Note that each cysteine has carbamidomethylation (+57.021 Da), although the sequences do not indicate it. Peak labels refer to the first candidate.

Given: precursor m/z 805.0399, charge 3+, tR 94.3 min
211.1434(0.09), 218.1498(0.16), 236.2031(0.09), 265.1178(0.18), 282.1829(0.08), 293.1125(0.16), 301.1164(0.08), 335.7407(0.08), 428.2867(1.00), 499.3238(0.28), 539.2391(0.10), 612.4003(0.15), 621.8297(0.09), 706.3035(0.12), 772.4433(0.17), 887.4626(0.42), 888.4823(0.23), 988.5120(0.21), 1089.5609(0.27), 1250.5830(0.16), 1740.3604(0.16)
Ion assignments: 428.2867 y4; 887.4626 y8; 499.3238 y5; 1089.5609 y10; 988.5120 y9; 265.1178 a2; 772.4433 y7; 218.1498 y2; 293.1125 b2; 706.3035 b6; 211.1434 internal PL; 301.1164 internal GQD; 282.1829 internal LAP
Rank 1: YEGQDIVSNASCTTN(deam)CLAPLAK (confidence 0.90)
Modified residues: deamidation on N15 | Chemical formula: C100H161N27O38S2 | Calculated monoisotopic mass: 2412.0937 Da | Bonds covered: 9 of 21 | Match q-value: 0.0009 | Neutral mass: 2412.098 Da | Residues whose order the peaks leave open: Y1-E2, G3-I6, V7-C12, C16-L17, P19-L20, A21-K22

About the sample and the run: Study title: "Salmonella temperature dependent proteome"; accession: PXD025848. In terms of species, the sample is from Salmonella enterica subsp. enterica serovar Typhimurium str. 14028S. Recorded for this sample: strain: 14028s (NCTC 12023); genotype: wild type; material: whole cell lysate; treatment: growth temperature 20 °C; medium: LB medium. The protease here was trypsin. Recorded on Q Exactive.